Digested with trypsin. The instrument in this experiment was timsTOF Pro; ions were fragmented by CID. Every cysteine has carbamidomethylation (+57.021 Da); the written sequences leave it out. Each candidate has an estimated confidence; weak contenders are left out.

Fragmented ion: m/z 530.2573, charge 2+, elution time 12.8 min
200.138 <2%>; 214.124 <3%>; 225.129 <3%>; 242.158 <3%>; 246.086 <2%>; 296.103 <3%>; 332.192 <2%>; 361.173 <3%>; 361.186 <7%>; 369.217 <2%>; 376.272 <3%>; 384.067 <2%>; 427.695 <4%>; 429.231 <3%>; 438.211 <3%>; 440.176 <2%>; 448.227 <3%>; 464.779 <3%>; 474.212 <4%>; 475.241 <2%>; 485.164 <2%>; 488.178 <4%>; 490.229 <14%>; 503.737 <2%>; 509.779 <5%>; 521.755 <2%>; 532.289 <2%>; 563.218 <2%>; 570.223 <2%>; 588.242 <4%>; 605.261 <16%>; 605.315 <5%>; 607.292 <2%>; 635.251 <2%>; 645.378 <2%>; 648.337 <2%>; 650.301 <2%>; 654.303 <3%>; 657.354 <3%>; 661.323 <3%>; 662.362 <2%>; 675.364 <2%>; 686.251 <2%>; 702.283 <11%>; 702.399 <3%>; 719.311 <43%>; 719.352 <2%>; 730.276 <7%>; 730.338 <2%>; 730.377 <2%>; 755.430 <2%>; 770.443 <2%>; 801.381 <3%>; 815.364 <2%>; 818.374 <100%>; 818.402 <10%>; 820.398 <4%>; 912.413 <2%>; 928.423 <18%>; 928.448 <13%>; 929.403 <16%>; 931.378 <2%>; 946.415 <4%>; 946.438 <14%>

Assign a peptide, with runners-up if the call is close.
IQVNDEEGR
How sure: 99%

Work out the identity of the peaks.
y(3) at 361.186, y(4) at 490.229, y(5) at 605.261, y(6) at 719.311, y(7) at 818.374, y(8) at 946.415, y(5)-NH3 at 588.242, y(6)-NH3 at 702.283, y(8)-H2O at 928.423, y(8)-NH3 at 929.403, b(2)-NH3 at 225.129, prec-NH3²⁺ at 521.755

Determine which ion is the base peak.
mz=818.374; ion=y(7); description=the last 7 residues (VNDEEGR), charge 1+

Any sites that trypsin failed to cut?
Missed cleavages: none.

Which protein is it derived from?
Protein HLB1 (HLB1, Q9FHY8), residues 191 to 199 (shared; other genes: 3).